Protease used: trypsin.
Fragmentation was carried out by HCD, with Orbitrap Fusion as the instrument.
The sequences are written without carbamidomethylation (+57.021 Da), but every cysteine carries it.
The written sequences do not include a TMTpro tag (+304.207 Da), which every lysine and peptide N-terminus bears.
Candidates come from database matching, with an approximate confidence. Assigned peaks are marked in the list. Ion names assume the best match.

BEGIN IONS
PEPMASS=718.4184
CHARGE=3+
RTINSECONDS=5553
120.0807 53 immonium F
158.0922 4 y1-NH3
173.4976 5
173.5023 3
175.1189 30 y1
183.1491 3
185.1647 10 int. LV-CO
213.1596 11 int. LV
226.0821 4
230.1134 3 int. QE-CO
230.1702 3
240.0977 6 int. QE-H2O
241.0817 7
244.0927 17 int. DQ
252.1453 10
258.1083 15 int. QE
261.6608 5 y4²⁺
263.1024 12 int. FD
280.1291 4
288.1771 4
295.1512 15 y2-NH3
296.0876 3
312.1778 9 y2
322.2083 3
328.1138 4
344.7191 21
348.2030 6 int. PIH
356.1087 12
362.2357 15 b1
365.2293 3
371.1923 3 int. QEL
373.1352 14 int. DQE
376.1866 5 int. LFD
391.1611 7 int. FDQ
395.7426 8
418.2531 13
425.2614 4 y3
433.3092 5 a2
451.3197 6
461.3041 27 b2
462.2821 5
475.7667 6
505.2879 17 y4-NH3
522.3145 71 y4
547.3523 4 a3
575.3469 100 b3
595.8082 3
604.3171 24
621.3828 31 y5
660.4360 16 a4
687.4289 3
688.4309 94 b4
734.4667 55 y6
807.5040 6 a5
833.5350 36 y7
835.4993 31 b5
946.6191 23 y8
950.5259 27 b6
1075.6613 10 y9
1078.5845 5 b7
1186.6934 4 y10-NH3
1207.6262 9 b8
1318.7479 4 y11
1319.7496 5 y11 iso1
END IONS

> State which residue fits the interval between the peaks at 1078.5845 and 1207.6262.
A residue mass of 129.0426, that of glutamate (E), matches the observed gap of 129.0417.

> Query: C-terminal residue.
Arginine, written R.

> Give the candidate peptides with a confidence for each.
- GVNLFDQELVLVPIHR: 0.99

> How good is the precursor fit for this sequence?
The deviation from the calculated m/z of 718.4182 is +0.2 ppm.

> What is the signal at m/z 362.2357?
The peak at m/z 362.2357 is the ion b1, which here means the first residue (G), charge 1+.

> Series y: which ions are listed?
y1, y2, y3, y4, y5, y6, y7, y8, y9 and y11.

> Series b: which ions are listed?
b1, b2, b3, b4, b5, b6, b7 and b8.